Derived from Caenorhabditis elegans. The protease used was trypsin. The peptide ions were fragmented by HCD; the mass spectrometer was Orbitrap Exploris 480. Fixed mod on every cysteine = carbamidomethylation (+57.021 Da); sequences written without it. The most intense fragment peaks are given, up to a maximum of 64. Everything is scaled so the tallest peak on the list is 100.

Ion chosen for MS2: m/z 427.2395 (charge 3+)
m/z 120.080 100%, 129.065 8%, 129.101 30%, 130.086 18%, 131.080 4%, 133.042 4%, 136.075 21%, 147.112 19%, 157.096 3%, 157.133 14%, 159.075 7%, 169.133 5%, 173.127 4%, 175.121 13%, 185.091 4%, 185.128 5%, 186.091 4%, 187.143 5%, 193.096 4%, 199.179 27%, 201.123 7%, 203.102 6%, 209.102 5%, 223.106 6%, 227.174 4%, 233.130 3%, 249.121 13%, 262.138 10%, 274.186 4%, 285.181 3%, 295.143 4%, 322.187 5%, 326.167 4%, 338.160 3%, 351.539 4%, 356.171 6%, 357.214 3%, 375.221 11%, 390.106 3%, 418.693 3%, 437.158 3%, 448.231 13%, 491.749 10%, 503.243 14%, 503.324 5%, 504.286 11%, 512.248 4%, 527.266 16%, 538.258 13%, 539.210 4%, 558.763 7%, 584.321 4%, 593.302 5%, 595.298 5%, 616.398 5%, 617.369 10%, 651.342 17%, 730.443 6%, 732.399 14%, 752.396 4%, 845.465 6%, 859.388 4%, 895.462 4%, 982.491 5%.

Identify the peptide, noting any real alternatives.
LIASYDLSNRK (prob. 99%)

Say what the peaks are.
129.101 = y1-H2O, 130.086 = y1-NH3, 136.075 = Y immonium, 147.112 = y1, 199.179 = a2, 227.174 = b2, 448.231 = y7^2+, 491.749 = y8^2+, 504.286 = y4, 527.266 = y9^2+, 617.369 = y5, 732.399 = y6, 895.462 = y7, 982.491 = y8

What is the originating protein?
Uncharacterized protein ZK632.2 (ZK632.2, P34648), residues 93 to 103.

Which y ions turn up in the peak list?
y1, y4, y5, y6, y7, y8 and y9.

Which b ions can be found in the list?
b2.

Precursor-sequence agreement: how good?
The m/z calculates to 427.2383, so the error is +2.7 ppm.